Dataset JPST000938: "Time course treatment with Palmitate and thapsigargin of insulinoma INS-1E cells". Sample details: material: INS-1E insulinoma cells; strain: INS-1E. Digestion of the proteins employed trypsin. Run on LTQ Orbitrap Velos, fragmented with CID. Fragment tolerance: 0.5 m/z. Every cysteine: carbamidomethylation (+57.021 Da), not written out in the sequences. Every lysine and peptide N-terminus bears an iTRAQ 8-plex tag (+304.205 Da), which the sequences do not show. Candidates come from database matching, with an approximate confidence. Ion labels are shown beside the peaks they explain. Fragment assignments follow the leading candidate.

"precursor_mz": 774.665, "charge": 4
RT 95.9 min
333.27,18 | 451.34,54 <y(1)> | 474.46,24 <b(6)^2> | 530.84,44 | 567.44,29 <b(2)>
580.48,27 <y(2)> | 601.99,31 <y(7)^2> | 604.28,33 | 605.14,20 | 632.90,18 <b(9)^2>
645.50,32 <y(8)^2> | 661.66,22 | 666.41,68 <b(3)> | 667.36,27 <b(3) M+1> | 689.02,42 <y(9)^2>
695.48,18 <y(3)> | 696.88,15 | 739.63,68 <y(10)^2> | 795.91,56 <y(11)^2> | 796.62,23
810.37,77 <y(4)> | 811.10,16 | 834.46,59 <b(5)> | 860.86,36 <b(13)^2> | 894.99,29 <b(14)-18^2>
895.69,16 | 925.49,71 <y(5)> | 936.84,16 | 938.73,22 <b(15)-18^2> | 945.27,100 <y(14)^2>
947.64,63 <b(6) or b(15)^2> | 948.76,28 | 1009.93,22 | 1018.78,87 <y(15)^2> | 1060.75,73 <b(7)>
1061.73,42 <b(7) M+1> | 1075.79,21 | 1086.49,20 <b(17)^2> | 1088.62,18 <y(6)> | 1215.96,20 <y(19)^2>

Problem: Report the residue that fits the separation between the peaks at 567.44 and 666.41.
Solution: Gap: 98.97 | Match: valine (V) | Residue mass: 99.07

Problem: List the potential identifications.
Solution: VYVPALIFGQLLTSSNYDDDEK, probability 99%

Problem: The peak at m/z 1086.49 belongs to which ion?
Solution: m/z 1086.49 is due to b(17)^2, that is, the first 17 residues (VYVPALIFGQLLTSSNY), charge 2+.

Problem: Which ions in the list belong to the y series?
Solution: y1, y2, y3, y4, y5, y6, y7, y8, y9, y10, y11, y14, y15 and y19.

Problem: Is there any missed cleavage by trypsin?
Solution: Zero missed sites.

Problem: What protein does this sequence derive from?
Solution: DNA topoisomerase 2 (Top2b, A0A8I5Y7L4, Rattus norvegicus), residues 144 to 165; it is shared, with other genes numbering 1.